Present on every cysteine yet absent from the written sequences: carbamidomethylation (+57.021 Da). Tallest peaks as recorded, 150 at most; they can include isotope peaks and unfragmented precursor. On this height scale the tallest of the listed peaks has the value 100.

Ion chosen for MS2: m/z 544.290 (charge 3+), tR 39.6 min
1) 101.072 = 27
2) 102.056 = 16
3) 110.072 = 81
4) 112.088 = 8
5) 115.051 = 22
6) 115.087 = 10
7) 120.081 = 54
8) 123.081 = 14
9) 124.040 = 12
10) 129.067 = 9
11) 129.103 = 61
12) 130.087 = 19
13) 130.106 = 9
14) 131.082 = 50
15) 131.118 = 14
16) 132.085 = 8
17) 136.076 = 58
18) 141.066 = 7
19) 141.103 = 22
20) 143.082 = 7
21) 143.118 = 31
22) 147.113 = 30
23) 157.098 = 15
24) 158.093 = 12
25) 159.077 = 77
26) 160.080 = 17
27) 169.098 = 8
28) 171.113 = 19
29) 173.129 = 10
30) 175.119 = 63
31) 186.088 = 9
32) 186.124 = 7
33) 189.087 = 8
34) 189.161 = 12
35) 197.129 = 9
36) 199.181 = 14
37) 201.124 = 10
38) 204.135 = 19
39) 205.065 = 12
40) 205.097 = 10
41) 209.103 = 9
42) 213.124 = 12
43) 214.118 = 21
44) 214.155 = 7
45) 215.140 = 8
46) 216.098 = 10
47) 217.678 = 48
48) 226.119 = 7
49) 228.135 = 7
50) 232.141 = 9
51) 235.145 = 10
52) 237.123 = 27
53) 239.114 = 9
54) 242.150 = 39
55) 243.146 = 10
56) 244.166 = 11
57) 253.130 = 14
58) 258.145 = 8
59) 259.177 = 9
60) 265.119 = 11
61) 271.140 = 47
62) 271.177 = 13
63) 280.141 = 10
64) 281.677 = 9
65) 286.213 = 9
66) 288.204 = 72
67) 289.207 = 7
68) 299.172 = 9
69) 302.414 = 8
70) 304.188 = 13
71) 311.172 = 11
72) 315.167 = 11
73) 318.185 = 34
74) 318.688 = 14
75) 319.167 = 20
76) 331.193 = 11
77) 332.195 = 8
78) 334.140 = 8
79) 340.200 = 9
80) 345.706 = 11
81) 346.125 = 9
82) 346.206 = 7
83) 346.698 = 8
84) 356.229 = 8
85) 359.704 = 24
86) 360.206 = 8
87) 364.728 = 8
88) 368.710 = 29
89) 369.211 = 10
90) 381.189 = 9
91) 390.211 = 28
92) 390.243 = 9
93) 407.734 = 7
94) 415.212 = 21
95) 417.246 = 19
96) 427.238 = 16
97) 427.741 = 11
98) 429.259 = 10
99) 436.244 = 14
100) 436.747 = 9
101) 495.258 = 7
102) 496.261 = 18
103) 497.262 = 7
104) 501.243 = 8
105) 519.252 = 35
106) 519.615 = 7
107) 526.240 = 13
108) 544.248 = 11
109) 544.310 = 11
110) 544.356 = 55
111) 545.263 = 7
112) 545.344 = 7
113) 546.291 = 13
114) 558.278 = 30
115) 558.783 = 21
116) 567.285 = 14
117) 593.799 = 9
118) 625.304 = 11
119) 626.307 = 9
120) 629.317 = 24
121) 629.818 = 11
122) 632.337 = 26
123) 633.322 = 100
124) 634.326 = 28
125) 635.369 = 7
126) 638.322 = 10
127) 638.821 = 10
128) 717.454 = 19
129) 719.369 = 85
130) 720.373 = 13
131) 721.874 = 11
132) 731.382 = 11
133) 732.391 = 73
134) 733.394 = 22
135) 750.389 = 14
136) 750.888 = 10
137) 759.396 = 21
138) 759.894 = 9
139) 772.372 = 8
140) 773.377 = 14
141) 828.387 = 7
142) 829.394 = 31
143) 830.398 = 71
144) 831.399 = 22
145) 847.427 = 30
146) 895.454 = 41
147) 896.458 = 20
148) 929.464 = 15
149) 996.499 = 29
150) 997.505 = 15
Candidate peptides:
1. LK[GG]AAHTYVSEELR	99%
Formula: C71H115N21O23
Monoisotopic mass: 1629.8475 Da
Matched intensity: 36%
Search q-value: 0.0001
Source protein: 1-aminocyclopropane-1-carboxylate synthase-like protein 1 (ACCS, Q96QU6)
Location: 385-397
Species: Homo sapiens
Neutral mass: 1629.848 Da
Order taken from the database: none
Assigned peaks:
| m/z | ion |
|---|---|
| 633.322 | y5 |
| 110.072 | Imm-H |
| 732.391 | y6 |
| 288.204 | y2 |
| 175.119 | y1 |
| 136.076 | Imm-Y |
| 895.454 | y7 |
| 318.185 | b5(2+) |
| 558.278 | y9-H2O(2+) |
| 368.710 | b6(2+) |
| 996.499 | y8 |
| 634.326 | y5+i |
| 359.704 | b6-H2O(2+) |
| 629.317 | y11-H2O(2+) |
| 733.394 | y6+i |
| 759.396 | y12(2+) |
| 558.783 | y9-H2O(2+)+i |
| 896.458 | y7+i |
| 417.246 | y3 |
| 102.056 | Imm-E |
| 997.505 | y8+i |
| 318.688 | b5(2+)+i |
| 567.285 | y9(2+) |
| 750.389 | y12-H2O(2+) |
| 546.291 | y4 |
| 271.177 | y2-NH3 |
| 158.093 | y1-NH3 |
| 629.818 | y11-H2O(2+)+i |
| 638.821 | y11(2+)+i |
| 750.888 | y12-H2O(2+)+i |
| 369.211 | b6(2+)+i |
| 638.322 | y11(2+) |
| 280.141 | AAH internal |
| 381.189 | AAHT internal |
| 593.799 | y10-H2O(2+) |
| 346.125 | SEE internal |
| 759.894 | y12(2+)+i |
| 360.206 | b6-H2O(2+)+i |
| 356.229 | b2 |
| 112.088 | Imm-R-NH3 |
| 289.207 | y2+i |
| 635.369 | b5 |
Probably mixed in: SAVGFEYQGK (2+, m/z 543.27): y1 147.113, b2 159.077, y2 204.135, b3 258.145, b4 315.167, y3 332.195, y4 495.258, y7 828.387

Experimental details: The sample was obtained from Homo sapiens. Sample details: strain: U2OS; material: cells; treatment: MG132 (proteasome inhibitor); dose: 10 µM; time: 4 h; medium: DMEM with 10% fetal bovine serum; extract: diGly (K-ε-GG) antibody enrichment; fraction: pool P1. The proteins were cleaved with trypsin. Measured on Q Exactive (HCD).